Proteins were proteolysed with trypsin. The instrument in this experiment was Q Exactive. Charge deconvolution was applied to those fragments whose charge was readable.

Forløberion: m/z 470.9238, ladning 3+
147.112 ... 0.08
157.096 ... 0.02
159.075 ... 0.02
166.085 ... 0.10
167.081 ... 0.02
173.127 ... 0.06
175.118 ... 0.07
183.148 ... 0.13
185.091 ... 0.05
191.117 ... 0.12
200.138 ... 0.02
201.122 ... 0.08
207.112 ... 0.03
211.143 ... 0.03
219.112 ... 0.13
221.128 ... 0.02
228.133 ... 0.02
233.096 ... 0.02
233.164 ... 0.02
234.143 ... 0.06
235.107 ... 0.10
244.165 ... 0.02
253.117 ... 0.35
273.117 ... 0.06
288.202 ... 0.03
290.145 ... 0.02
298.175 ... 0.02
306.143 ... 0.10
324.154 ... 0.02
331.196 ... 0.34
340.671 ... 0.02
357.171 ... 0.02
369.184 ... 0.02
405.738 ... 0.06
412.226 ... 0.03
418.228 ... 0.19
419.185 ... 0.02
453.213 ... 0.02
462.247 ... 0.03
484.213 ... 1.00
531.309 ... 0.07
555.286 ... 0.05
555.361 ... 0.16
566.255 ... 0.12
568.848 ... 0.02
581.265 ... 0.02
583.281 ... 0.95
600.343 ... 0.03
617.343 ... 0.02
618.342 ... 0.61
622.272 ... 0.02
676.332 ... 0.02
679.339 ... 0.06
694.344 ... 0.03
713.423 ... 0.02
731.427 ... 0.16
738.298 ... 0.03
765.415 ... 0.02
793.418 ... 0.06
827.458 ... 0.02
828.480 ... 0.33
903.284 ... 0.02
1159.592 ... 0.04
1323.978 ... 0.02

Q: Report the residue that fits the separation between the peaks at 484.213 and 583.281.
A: With a residue mass of 99.068, valine (V) matches the gap of 99.068.

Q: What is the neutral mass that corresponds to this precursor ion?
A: M = (m/z − 1.00728) × 3 = 1409.750 Da.

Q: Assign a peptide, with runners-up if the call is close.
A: RPDDVPLSLSPSK - secure, 99%

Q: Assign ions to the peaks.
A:
b4 484.213
b5 583.281
y6 618.342
y3 331.196
y8 828.480
y4 418.228
y7 731.427
int PL-CO 183.148
b5-NH3 566.255
int LS 201.122
y1 147.112
y5 531.309
y2 234.143
b7 793.418
int LS-CO 173.127
y8-H2O 2+ 405.738
int SP 185.091
a5 555.286
int PL 211.143
b6 2+ 340.671
int SP-H2O 167.081
y3-H2O 2+ 157.096
int PLS 298.175
b3 369.184

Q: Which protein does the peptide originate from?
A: Leucine-rich repeat and WD repeat-containing protein 1 (LRWD1, Q9UFC0), residues 234 to 246.

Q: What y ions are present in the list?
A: y1, y2, y3, y4, y5, y6, y7 and y8.

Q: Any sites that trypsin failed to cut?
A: Missed cleavages: none.

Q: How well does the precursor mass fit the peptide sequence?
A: With a calculated m/z of 470.9244, the error comes to -1.3 ppm.